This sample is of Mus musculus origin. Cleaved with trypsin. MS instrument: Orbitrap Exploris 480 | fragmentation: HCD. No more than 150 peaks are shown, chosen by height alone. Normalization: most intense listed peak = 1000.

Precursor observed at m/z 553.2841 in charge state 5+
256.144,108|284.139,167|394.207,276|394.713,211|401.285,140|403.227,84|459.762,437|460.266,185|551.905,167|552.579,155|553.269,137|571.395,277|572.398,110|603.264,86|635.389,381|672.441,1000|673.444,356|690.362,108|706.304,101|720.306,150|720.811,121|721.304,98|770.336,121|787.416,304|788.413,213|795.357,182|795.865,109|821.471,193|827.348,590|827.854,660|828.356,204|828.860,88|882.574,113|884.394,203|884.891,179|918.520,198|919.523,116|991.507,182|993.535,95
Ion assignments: y3 = 401.29, y5 = 571.40, y6 = 672.44, y8 = 882.57, b10(2+) = 603.26, b12(2+) = 720.31, b14(2+) = 827.35, y5 iso1 = 572.40, y6 iso1 = 673.44, b12(2+) iso1 = 720.81, b14(2+) iso1 = 827.85, b14(2+) iso2 = 828.36, b14(2+) iso3 = 828.86
Candidate peptides: {"GM[Oxidation]HPNKEEHESFVDINPLTGIILR": "highly likely"}
Calculated monoisotopic mass: 2761.3857 Da | Precursor error: -0.6 ppm | Backbone bonds with an ion: 7 of 23 | From protein: Lysosome membrane protein 2 (Scarb2, O35114) | Protein's organism: Mus musculus | Measured neutral mass: 2761.384 Da | Order not fixed by the main ion series: G1-E10, S11-F12, V13-D14, I15-N16, P17-L18, G20-I21, I22-R24